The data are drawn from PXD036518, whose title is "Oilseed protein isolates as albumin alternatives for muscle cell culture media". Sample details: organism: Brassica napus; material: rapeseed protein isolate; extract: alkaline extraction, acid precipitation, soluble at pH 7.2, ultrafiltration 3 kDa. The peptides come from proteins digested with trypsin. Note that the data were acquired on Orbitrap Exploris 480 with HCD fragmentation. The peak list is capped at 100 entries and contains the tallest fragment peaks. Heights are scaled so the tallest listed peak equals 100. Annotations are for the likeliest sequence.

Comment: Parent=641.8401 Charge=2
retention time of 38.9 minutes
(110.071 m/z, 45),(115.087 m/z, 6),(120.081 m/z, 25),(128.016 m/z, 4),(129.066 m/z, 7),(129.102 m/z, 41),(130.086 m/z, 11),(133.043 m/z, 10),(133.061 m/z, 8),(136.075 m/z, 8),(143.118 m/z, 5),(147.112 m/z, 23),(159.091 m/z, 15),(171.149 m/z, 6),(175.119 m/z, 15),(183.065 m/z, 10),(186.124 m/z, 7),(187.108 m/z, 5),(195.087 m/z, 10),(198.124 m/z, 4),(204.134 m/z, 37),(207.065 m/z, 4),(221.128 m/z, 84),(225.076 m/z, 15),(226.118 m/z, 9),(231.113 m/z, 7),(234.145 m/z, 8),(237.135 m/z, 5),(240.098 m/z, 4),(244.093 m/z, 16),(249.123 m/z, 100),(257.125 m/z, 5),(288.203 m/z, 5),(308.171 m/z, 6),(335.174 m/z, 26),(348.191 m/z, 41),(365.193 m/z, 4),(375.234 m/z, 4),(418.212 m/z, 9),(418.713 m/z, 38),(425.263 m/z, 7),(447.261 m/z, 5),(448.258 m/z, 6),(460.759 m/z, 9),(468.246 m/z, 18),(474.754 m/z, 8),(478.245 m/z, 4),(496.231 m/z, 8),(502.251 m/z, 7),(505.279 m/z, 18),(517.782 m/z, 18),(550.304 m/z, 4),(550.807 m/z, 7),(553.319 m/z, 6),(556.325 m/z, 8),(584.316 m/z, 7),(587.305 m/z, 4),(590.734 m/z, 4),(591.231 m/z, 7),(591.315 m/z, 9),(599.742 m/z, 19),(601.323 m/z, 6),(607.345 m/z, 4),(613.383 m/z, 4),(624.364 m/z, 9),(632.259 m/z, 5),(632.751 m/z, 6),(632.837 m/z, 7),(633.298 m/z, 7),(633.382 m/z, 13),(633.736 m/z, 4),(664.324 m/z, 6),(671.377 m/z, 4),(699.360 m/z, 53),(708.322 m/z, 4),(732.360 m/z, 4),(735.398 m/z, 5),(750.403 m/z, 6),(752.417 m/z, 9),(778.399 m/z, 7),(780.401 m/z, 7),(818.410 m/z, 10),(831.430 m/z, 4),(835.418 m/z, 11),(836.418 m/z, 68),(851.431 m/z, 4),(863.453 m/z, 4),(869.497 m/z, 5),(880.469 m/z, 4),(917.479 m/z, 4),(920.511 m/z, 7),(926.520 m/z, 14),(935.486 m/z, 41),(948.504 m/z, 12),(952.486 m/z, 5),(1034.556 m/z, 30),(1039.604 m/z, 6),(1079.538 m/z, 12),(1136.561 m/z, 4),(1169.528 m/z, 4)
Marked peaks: Imm-H 110.071, Imm-F 120.081, y(1)-H2O 129.102, y(1)-NH3 130.086, y(1) 147.112, y(2)-H2O 186.124, y(2)-NH3 187.108, HG internal 195.087, y(2) 204.134, a(2) 221.128, b(2)-H2O 231.113, VH internal 237.135, b(2) 249.123, HGL internal 308.171, y(3) 335.174, b(3) 348.191, GHGL internal 365.193, b(8)²⁺ 418.212, y(8)²⁺ 418.713, b(4) 447.261, y(4) 448.258, y(9)²⁺ 468.246, b(9)²⁺ 474.754, y(5) 505.279, y(10)²⁺ 517.782, a(5) 556.325, b(5) 584.316, y(11)²⁺ 591.315, precursor-H2O²⁺ 632.837, y(7) 699.360, a(7) 750.403, b(7) 778.399, b(8) 835.418, y(8) 836.418, a(9) 920.511, y(9) 935.486, b(9) 948.504, y(10) 1034.556, b(10) 1079.538, b(11) 1136.561
Rank 1: TFVVHGHGLMGK, confident
Modified residues: none
Chemical formula: C58H91N17O14S
Precursor mass error: +0.3 ppm
Share of listed intensity explained: 68%
Observed mass: 1281.666 Da
Peptide ends: one end was not made by the enzyme
Residues the ladder does not order: G6-H7